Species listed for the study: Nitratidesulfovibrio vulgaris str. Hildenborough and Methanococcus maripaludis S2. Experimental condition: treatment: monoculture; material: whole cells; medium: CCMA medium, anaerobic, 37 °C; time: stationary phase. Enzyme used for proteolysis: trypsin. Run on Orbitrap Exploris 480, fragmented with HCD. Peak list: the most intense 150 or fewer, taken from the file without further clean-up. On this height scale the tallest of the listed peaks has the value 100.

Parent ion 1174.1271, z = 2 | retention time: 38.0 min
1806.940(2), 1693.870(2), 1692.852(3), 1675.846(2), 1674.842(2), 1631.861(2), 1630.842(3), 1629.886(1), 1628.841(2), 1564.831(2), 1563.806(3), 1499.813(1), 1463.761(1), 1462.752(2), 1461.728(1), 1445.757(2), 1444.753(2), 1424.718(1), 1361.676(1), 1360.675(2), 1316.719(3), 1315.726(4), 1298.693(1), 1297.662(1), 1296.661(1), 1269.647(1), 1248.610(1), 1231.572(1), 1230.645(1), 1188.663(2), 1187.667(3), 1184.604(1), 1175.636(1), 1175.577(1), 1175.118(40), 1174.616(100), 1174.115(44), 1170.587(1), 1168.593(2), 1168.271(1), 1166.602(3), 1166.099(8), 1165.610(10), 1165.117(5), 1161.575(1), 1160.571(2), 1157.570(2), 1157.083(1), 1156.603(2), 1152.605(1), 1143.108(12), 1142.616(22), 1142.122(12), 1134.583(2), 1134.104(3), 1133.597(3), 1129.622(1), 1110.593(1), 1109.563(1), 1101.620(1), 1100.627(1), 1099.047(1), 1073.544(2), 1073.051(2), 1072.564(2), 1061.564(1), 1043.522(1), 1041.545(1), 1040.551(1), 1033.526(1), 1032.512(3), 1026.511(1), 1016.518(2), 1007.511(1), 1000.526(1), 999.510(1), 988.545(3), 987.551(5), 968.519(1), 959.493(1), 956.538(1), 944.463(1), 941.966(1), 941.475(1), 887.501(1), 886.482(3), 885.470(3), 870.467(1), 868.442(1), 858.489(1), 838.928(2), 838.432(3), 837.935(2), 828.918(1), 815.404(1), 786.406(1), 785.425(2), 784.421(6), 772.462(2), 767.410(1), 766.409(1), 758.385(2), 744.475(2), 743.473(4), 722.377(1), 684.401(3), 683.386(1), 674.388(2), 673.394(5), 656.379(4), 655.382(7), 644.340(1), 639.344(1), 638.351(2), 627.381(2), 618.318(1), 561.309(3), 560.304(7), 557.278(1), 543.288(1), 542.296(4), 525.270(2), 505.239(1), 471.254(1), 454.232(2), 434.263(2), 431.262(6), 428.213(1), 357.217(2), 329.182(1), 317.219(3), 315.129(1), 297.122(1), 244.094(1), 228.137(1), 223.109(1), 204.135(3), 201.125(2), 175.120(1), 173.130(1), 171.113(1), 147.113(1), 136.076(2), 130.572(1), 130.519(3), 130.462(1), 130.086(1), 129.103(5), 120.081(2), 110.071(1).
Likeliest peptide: KVENAIETM[Oxidation]QSITNVIENLGK
Certainty: good, 90%
PTMs: oxidation on M9; Calculated mass: 2346.2101 Da; Error: +12.6 ppm; Backbone bonds with an ion: 18 of 20; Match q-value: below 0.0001; Taxon: Methanococcus maripaludis; Neutral mass: 2346.240 Da; Residues the ladder does not order: K1-E3
Identified fragments: p++ iso1 (1174.616); p++ (1174.115); p++ iso2 (1175.118); p-CH4SO++ iso1 (1142.616); p-CH4SO++ iso2 (1143.108); p-CH4SO++ (1142.122); p-NH3++ (1165.610); y_5+ (560.304); b_6+ (655.382); b_7+ (784.421); y_4+ (431.262); y_1-H2O+ (129.103); y_6+ (673.394); y_9+ (987.551); p-H2O++ (1165.117); b_5+ (542.296); y_12+ (1315.726); y_11+ (1187.667); b_15++ iso1 (838.432); y_5+ iso1 (561.309); b_8+ (885.470); y_2+ (204.135); y_15+ (1692.852); y_3+ (317.219); y_12+ iso1 (1316.719); y_14+ (1563.806); b_9+ (1032.512); b_4-NH3+ (454.232); b_6-NH3+ (638.351); y_13-H2O+ (1444.753); a_6+ (627.381); b_10+ (1160.571); y_7+ (772.462); b_5-NH3+ (525.270); b_15++ (837.935); b_7+ iso1 (785.425); y_11+ iso1 (1188.663); y_15-NH3+ (1675.846); y_13-H2O+ iso1 (1445.757); b_12+ (1360.675); b_19++ (1072.564); b_3+ (357.217); y_13+ (1462.752); b_15+ (1674.842); b_15++ iso2 (838.928); int. SI (201.125); y_1+ (147.113); int. SI-CO (173.130); int. LG (171.113); y_10+ (1100.627); int. NL (228.137); b_7-H2O+ (766.409); b_10+ iso1 (1161.575); y_13+ iso1 (1463.761); y_14-CH4SO+ (1499.813); b_7-H2O+ iso1 (767.410); int. ENAI (428.213); int. ENA (315.129); int. EN (244.094); y_12-NH3+ (1298.693); b_12+ iso1 (1361.676); b_13+ (1461.728); y_1-NH3+ (130.086); b_15-H2O++ (828.918); b_8-NH3+ (868.442); int. ENA-H2O (297.122); b_4+ (471.254); int. QSI (329.182)